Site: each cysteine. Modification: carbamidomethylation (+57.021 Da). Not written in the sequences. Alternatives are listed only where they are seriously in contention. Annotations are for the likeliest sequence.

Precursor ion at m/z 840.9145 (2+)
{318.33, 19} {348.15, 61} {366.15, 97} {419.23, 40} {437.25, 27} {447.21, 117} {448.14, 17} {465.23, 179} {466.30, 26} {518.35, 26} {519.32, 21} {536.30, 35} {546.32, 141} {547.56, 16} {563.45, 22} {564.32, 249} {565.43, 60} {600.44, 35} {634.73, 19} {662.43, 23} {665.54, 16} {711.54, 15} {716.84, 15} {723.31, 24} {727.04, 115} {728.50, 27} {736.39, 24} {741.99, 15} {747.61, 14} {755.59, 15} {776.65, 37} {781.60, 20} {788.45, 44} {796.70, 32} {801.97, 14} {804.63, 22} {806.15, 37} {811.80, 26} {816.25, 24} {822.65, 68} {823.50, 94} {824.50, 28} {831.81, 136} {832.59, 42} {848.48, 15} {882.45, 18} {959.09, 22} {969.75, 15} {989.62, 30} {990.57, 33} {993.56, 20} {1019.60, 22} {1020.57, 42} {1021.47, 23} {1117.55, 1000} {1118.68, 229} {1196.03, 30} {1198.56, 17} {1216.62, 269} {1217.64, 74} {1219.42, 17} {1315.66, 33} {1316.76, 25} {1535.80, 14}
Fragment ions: 662.43 = y6, 1020.57 = y10, 1117.55 = y11, 1216.62 = y12, 1315.66 = y13, 727.04 = y14²⁺, 776.65 = y15²⁺, 366.15 = b3, 465.23 = b4, 564.32 = b5, 1019.60 = b10, 1198.56 = y12-H2O, 348.15 = b3-H2O, 447.21 = b4-H2O, 546.32 = b5-H2O, 437.25 = a4, 536.30 = a5, 831.81 = p-H2O²⁺, 448.14 = b4-H2O isotope, 466.30 = b4 isotope, 565.43 = b5 isotope, 1021.47 = y10 isotope, 1118.68 = y11 isotope, 1217.64 = y12 isotope, 1316.76 = y13 isotope
Likeliest peptide: EVHVVPGDADNSQSVK 99%
Chemical formula: C70H113N21O27
Intensity explained: 75%
Backbone bonds with an ion: 7 of 15
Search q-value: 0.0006
Protein's organism: Staphylococcus aureus
Residues whose order the peaks leave open: G7-D10, N11-K16

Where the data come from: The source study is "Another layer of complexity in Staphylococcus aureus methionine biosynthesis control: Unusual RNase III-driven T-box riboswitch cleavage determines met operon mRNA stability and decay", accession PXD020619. The sample was prepared from Staphylococcus aureus subsp. aureus str. Newman. Sample conditions: strain: Newman; material: cells; medium: chemically defined medium without methionine; treatment: methionine addition after methionine deprivation; dose: 10 mM methionine; time: 240 min after methionine addition; method: Orbitrap Elite, label-free. The proteins had been digested by trypsin. Fragmentation by CID. The fragment scans are low resolution (about ±0.5 m/z).